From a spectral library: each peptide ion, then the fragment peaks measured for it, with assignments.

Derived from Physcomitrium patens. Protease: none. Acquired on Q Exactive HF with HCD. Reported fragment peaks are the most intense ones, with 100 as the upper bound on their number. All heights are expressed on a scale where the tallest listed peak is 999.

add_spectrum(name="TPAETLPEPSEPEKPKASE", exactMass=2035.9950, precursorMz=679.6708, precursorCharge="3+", mz_array=np.array([159.065, 159.963, 166.274, 167.082, 168.066, 169.097, 169.133, 171.113, 172.289, 178.200, 184.170, 185.093, 186.076, 195.113, 197.129, 198.087, 199.108, 199.922, 201.087, 201.123, 203.103, 204.086, 207.113, 215.139, 216.123, 216.877, 217.536, 226.119, 227.102, 229.155, 235.094, 244.129, 245.078, 245.113, 270.145, 278.540, 284.124, 286.176, 298.139, 314.134, 329.135, 370.211, 399.187, 400.074, 422.209, 443.237, 478.751, 499.301, 501.232, 504.786, 531.279, 553.313, 567.319, 573.327, 575.315, 576.320, 579.798, 581.381, 582.322, 593.297, 595.315, 596.311, 599.803, 601.839, 613.321, 621.970, 622.331, 625.966, 627.638, 645.991, 663.167, 674.005, 693.368, 703.843, 712.849, 743.405, 769.391, 769.894, 772.412, 791.367, 798.367, 799.373, 819.911, 839.418, 842.894, 884.933, 885.469, 919.956, 940.953, 956.494, 974.502, 1008.564, 1054.756, 1061.556, 1131.605, 1132.605, 1156.606, 1198.595, 1424.688]), intensity_array=np.array([73, 62, 61, 64, 92, 80, 119, 203, 62, 999, 139, 84, 217, 79, 76, 68, 273, 72, 91, 84, 532, 302, 217, 96, 110, 75, 69, 82, 169, 104, 92, 87, 77, 190, 201, 83, 87, 86, 206, 74, 162, 105, 179, 76, 111, 479, 93, 132, 99, 452, 106, 146, 95, 116, 129, 168, 163, 167, 92, 105, 131, 87, 383, 835, 253, 85, 131, 91, 330, 84, 128, 98, 168, 103, 880, 137, 107, 249, 149, 134, 116, 148, 146, 528, 187, 129, 667, 312, 274, 108, 146, 98, 88, 84, 105, 277, 236, 212, 171]), ion=["", "", "", "", "", "", "", "a2", "", "", "", "", "", "", "", "", "b2", "", "", "", "", "", "", "", "", "", "", "", "", "", "y2", "", "", "", "b3", "", "", "", "internal PAE", "internal EPS", "", "", "b4", "", "", "y8(2+)", "", "", "", "", "y5", "", "", "", "", "", "", "", "", "", "", "", "y11(2+)", "", "b6", "", "", "", "", "y18(3+)", "", "", "", "y13-18(2+)", "y13(2+)", "", "y14(2+)", "", "", "", "", "", "y15(2+)", "b8", "", "", "y8", "y17(2+)", "", "", "", "", "", "", "", "", "", "y11", "y13"])
ID confidence: 99%

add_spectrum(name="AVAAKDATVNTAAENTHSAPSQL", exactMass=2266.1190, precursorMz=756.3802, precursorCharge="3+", mz_array=np.array([161.081, 168.066, 171.113, 178.196, 178.206, 185.092, 186.076, 197.129, 198.088, 204.087, 216.098, 242.150, 243.134, 244.128, 260.161, 284.125, 295.140, 313.151, 313.188, 330.166, 347.193, 370.174, 381.215, 399.151, 426.235, 427.220, 441.274, 444.246, 450.221, 458.189, 471.256, 471.758, 512.776, 515.283, 521.782, 539.289, 548.294, 556.309, 557.301, 603.324, 622.259, 624.785, 627.347, 640.271, 657.357, 683.718, 684.052, 693.298, 697.325, 710.386, 711.307, 728.396, 745.036, 747.837, 765.380, 767.343, 771.401, 782.341, 801.411, 809.449, 818.895, 819.417, 827.464, 830.956, 833.414, 833.915, 840.428, 854.434, 867.926, 876.931, 889.946, 894.420, 894.934, 898.450, 903.444, 912.448, 927.432, 941.506, 943.493, 954.463, 983.475, 986.979, 995.485, 997.428, 1004.491, 1005.442, 1023.450, 1042.558, 1059.499, 1060.015, 1066.486, 1068.524, 1083.509, 1094.486, 1119.511, 1136.536, 1137.520, 1154.544, 1219.545, 1225.580]), intensity_array=np.array([135, 64, 384, 179, 163, 103, 90, 86, 129, 270, 242, 495, 257, 65, 209, 69, 229, 264, 124, 72, 125, 68, 66, 123, 73, 247, 130, 999, 67, 263, 81, 84, 593, 124, 390, 87, 273, 89, 92, 94, 68, 89, 196, 208, 105, 209, 442, 140, 200, 107, 300, 244, 123, 93, 163, 144, 149, 119, 67, 115, 87, 77, 418, 72, 88, 116, 78, 256, 192, 325, 70, 103, 134, 185, 734, 838, 90, 295, 83, 156, 67, 113, 436, 83, 254, 122, 159, 85, 131, 152, 123, 162, 236, 73, 76, 69, 138, 509, 90, 144]), ion=["", "", "b2", "", "", "internal PS", "", "", "internal NT-18", "", "internal NT", "b3", "y2-17", "internal KD", "y2", "", "internal PSQ-18", "internal PSQ", "b4", "y3-17", "y3", "", "", "", "y4-18", "y4-17", "", "y4", "", "", "b10(2+)", "b10(2+) 13C", "b11-18(2+)", "y5", "b11(2+)", "b6-17", "b12-18(2+)", "b6", "b12(2+)", "", "", "", "b7", "", "", "", "", "", "", "b8-18", "", "b8", "", "", "", "", "", "", "", "b9-18", "", "", "b9", "", "b17(2+)", "b17(2+) 13C", "y8", "", "b18-18(2+)", "b18(2+)", "", "", "", "", "b19-18(2+)", "b19(2+)", "", "b10", "", "y9", "", "", "b21-18(2+)", "", "b21(2+)", "", "", "b11", "", "b22-17(2+)", "y10-17", "b22(2+)", "y10", "", "", "y11-18", "y11-17", "y11", "", "y12"])
ID confidence: 99%

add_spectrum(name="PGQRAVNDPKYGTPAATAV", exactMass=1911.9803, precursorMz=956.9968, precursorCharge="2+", mz_array=np.array([161.080, 169.097, 178.203, 186.075, 204.086, 233.095, 240.134, 243.108, 261.090, 261.119, 325.622, 341.182, 394.208, 412.220, 437.215, 472.215, 499.251, 499.289, 506.193, 511.286, 529.298, 535.217, 547.288, 552.241, 569.268, 609.347, 630.347, 650.235, 692.853, 706.370, 707.848, 723.389, 728.365, 754.888, 767.419, 768.399, 776.897, 777.398, 786.414, 791.400, 791.895, 798.920, 803.410, 812.417, 818.906, 820.404, 821.396, 826.915, 827.414, 838.417, 848.938, 850.432, 853.928, 862.937, 880.945, 881.454, 884.957, 887.461, 889.454, 889.953, 898.456, 907.468, 907.964, 934.986, 947.990, 948.491, 1031.526, 1035.449, 1057.569, 1063.564, 1069.445, 1075.578, 1107.466, 1109.988, 1114.561, 1118.492, 1119.996, 1123.985, 1127.485, 1132.477, 1133.988, 1136.495, 1141.480, 1150.490, 1150.989, 1198.636, 1208.620, 1226.627, 1255.621, 1256.613, 1283.653, 1305.054, 1340.684, 1341.684, 1356.704, 1366.687, 1384.697, 1396.681, 1413.693, 1490.631]), intensity_array=np.array([18, 13, 62, 20, 36, 13, 34, 15, 17, 14, 11, 26, 20, 26, 16, 26, 12, 20, 14, 21, 196, 12, 24, 39, 162, 36, 18, 31, 33, 13, 18, 36, 12, 18, 17, 23, 27, 46, 46, 11, 13, 15, 24, 103, 11, 18, 34, 11, 25, 999, 16, 31, 50, 128, 13, 43, 15, 36, 47, 68, 158, 20, 30, 25, 131, 175, 22, 12, 38, 51, 12, 565, 11, 15, 11, 20, 17, 12, 16, 18, 15, 14, 38, 31, 83, 13, 12, 49, 12, 12, 22, 14, 18, 19, 16, 79, 80, 17, 18, 12]), ion=["", "internal PA", "", "", "", "", "internal PAA", "", "", "", "", "internal DPK", "", "internal PAATA", "", "", "", "", "", "y6-18", "y6", "", "internal PKYGT", "", "", "b6", "y7", "", "b13(2+)", "b7-17", "", "b7", "", "", "", "", "b15(2+)", "b15(2+) 13C", "", "", "", "", "b16-18(2+)", "b16(2+)", "", "b8-18", "b8-17", "", "", "b8", "", "y9", "b17-18(2+)", "b17(2+)", "", "", "", "", "b18-18(2+)", "b18-17(2+)", "b18(2+)", "", "", "", "parent-18(2+)", "parent-17(2+)", "", "", "y11-18", "b10", "", "y11", "", "", "", "", "", "", "", "", "", "", "", "", "", "a11", "b11-18", "b11", "", "", "b12", "", "", "", "a13", "b13-18", "b13", "", "", ""])
ID confidence: 99%

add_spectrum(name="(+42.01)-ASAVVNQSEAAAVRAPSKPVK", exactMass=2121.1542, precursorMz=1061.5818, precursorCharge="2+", mz_array=np.array([166.035, 178.201, 186.076, 197.127, 204.086, 207.974, 215.792, 223.167, 224.407, 233.114, 272.124, 291.119, 325.114, 343.234, 371.193, 391.243, 392.230, 422.429, 424.491, 463.204, 470.261, 489.244, 491.214, 622.273, 630.760, 655.415, 712.364, 726.449, 754.312, 810.188, 827.470, 858.808, 876.492, 882.551, 892.370, 950.446, 951.919, 997.539, 1005.060, 1052.575, 1053.076, 1067.068, 1070.537, 1087.531, 1123.697, 1194.732, 1219.565, 1227.037, 1323.771, 1410.805, 1459.949, 1467.753, 1538.866, 1652.898, 1670.879, 1751.958, 1752.989, 1779.935, 1818.848]), intensity_array=np.array([63, 778, 69, 70, 196, 66, 75, 64, 61, 76, 607, 73, 86, 479, 725, 70, 97, 74, 75, 289, 300, 83, 127, 240, 77, 233, 193, 134, 141, 71, 78, 85, 212, 178, 84, 80, 77, 233, 182, 276, 999, 96, 93, 179, 125, 146, 114, 109, 149, 315, 84, 170, 178, 366, 90, 183, 159, 412, 83]), ion=["", "", "", "internal PV", "", "", "", "", "", "", "b3", "", "", "y3", "b4", "", "", "", "", "", "b5", "", "", "", "", "y6", "b7", "y7", "", "", "", "", "y17(2+)", "y8", "", "", "", "", "y20(2+)", "parent-18(2+)", "parent-17(2+)", "", "", "", "y11", "y12", "", "", "y13", "y14", "", "b15", "y15", "y16", "", "", "", "b18", ""])
ID confidence: 99%

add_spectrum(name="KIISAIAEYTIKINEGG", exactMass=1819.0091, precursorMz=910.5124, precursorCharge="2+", mz_array=np.array([155.118, 162.076, 168.066, 178.200, 186.076, 197.165, 201.124, 204.086, 214.191, 216.098, 242.187, 244.093, 259.093, 262.104, 272.161, 276.107, 280.191, 287.222, 297.133, 325.113, 325.187, 327.276, 337.260, 343.198, 355.233, 355.271, 357.178, 360.159, 376.148, 376.233, 385.245, 424.292, 442.303, 454.232, 485.345, 489.233, 513.341, 560.273, 575.316, 578.280, 598.430, 608.415, 617.327, 626.425, 679.451, 697.463, 713.940, 717.386, 722.945, 730.410, 778.942, 779.966, 780.465, 787.945, 814.430, 819.462, 826.505, 831.453, 835.979, 840.697, 843.393, 844.486, 844.989, 862.470, 872.999, 874.769, 892.774, 896.482, 901.502, 902.002, 904.507, 922.448, 927.849, 932.550, 935.467, 980.970, 989.569, 994.522, 1046.504, 1062.550, 1072.604, 1090.617, 1123.565, 1156.049, 1176.601, 1177.577, 1185.691, 1194.601, 1203.701, 1290.659, 1307.684, 1331.798, 1378.723, 1444.878, 1448.737, 1465.756, 1561.825, 1578.842, 1691.911, 1692.936]), intensity_array=np.array([59, 73, 101, 590, 57, 367, 52, 80, 71, 66, 200, 263, 53, 63, 54, 88, 103, 66, 71, 77, 57, 125, 108, 60, 55, 351, 133, 96, 174, 53, 156, 65, 117, 68, 88, 93, 500, 84, 65, 94, 232, 95, 636, 528, 61, 309, 85, 62, 129, 209, 52, 88, 120, 53, 76, 169, 268, 296, 63, 59, 91, 220, 283, 120, 92, 72, 71, 106, 147, 350, 54, 60, 72, 83, 57, 57, 268, 381, 60, 73, 109, 416, 385, 58, 138, 143, 258, 999, 582, 77, 319, 106, 214, 288, 71, 563, 87, 398, 69, 87]), ion=["", "", "", "", "", "", "internal IS", "", "a2", "", "b2", "y3-18", "", "y3", "internal ISA", "", "", "", "", "", "", "a3", "b3-18", "internal SAIA", "", "b3", "internal INE", "", "y4", "", "internal IISA", "b4-18", "b4", "", "a5", "y5", "b5", "", "", "", "a6", "b6-18", "y6", "b6", "b7-18", "b7", "b13-18(2+)", "", "b13(2+)", "y7", "", "b14(2+)", "b14(2+) 13C", "", "y8-17", "", "b8", "y8", "b15-17(2+)", "", "", "b15(2+)", "b15(2+) 13C", "", "b16(2+)", "", "", "", "parent-18(2+)", "parent-17(2+)", "", "", "", "", "", "", "b9", "y9", "", "", "b10-18", "b10", "y10", "", "y11-18", "y11-17", "b11-18", "y11", "b11", "y12-17", "y12", "b12", "y13", "b13", "y14-17", "y14", "y15-17", "y15", "y16", ""])
ID confidence: 99%

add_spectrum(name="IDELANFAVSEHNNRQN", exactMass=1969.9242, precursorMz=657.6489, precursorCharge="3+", mz_array=np.array([159.810, 169.097, 171.113, 173.092, 178.201, 180.610, 182.306, 183.113, 186.087, 197.129, 199.108, 201.123, 203.140, 204.087, 206.243, 214.119, 228.135, 229.118, 230.215, 234.111, 245.076, 247.032, 270.146, 333.156, 340.151, 347.192, 358.161, 363.602, 404.194, 425.239, 429.197, 482.298, 499.726, 519.642, 519.977, 542.275, 543.243, 548.328, 549.261, 572.277, 584.776, 586.011, 609.372, 635.814, 635.986, 637.378, 645.308, 647.886, 648.900, 651.320, 694.912, 695.414, 706.820, 715.334, 717.390, 729.420, 730.932, 741.378, 742.337, 750.851, 757.341, 778.956, 779.458, 782.365, 798.877, 801.421, 807.394, 812.910, 826.461, 829.982, 834.470, 843.506, 863.406, 871.915, 878.508, 911.413, 920.435, 920.919, 929.429, 981.398, 998.442, 1080.477, 1097.507, 1168.550, 1291.740, 1315.613, 1675.777, 1681.606]), intensity_array=np.array([40, 183, 274, 115, 667, 47, 43, 105, 45, 73, 241, 249, 51, 60, 45, 123, 76, 359, 51, 51, 110, 52, 87, 79, 68, 77, 444, 52, 59, 75, 82, 65, 90, 170, 191, 107, 59, 57, 67, 63, 94, 87, 145, 67, 63, 80, 134, 106, 65, 157, 396, 615, 66, 257, 64, 82, 69, 72, 102, 525, 77, 391, 999, 156, 120, 63, 250, 83, 78, 180, 65, 82, 159, 380, 176, 118, 133, 129, 408, 73, 355, 83, 197, 161, 64, 70, 68, 65]), ion=["", "", "internal AV", "", "", "", "", "", "internal AN", "", "", "a2", "", "", "", "", "", "b2", "", "", "internal DE", "", "", "internal ANF", "b3-18", "", "b3", "", "internal ANFA", "", "internal DELA", "", "y8(2+)", "", "", "", "", "", "y9(2+)", "", "y10(2+)", "", "", "", "", "", "y5", "", "", "", "", "", "y12-17(2+)", "y12(2+)", "", "", "", "", "y13-17(2+)", "y13(2+)", "", "", "", "y6", "y14-17(2+)", "", "y14(2+)", "", "", "", "", "", "y15-17(2+)", "y15(2+)", "", "y7", "", "y16-17(2+)", "y16(2+)", "", "y8", "y9-17", "y9", "y10", "", "y11", "", ""])
ID confidence: 99%